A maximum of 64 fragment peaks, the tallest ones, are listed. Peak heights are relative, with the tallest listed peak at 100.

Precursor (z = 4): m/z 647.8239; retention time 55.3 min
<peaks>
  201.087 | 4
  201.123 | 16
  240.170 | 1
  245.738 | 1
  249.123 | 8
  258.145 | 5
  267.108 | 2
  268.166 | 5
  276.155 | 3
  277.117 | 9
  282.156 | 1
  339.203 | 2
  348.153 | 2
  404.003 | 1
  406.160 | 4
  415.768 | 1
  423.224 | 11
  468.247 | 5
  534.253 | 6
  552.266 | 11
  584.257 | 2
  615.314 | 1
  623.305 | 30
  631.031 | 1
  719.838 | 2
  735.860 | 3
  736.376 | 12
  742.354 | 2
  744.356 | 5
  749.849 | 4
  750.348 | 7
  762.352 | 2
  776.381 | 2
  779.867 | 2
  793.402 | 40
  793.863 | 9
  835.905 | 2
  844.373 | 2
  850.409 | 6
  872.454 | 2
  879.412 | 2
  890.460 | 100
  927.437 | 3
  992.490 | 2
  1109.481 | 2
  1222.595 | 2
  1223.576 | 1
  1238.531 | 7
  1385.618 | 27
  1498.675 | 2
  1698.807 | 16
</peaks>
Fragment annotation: y2 = 276.155, y3 = 423.224, y4 = 552.266, y5 = 623.305, y6 = 736.376, y7 = 793.402, y8 = 890.460, b2 = 201.123, b7 = 844.373, b12^2+ = 719.838, b14 = 1698.807, y2-H2O = 258.145, y4-H2O = 534.253, y7-NH3 = 776.381, y8-H2O = 872.454, y13-NH3^2+ = 735.860, EA internal = 201.087, FE-CO internal = 249.123, EH internal = 267.108, LPG internal = 268.166, FE internal = 277.117, PGLA internal = 339.203, EAF internal = 348.153, FEE internal = 406.160, PGLAE internal = 468.247, PGLAEF internal = 615.314
Match: TVFEETHKEHEAFLPGLAEFEK (90%)
Mods: none | Bonds covered: 10 of 21 | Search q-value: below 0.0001 | Protein match: Hemerythrin-like domain-containing protein (SMACR_01557, A0A8S8ZWT3) | Location: 136-157 | Taxon: Sordaria macrospora | Neutral mass: 2587.266 Da

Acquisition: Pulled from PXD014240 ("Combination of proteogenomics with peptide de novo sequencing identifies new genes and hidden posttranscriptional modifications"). The biological source of the sample is Sordaria macrospora. Recorded for this sample: strain: R19027 (wild type); genotype: wild type; genome: PRJNA391581; material: mycelium; time: 7 days; medium: BMM liquid medium; method: trypsin digestion, pH 8. The digest was prepared with trypsin.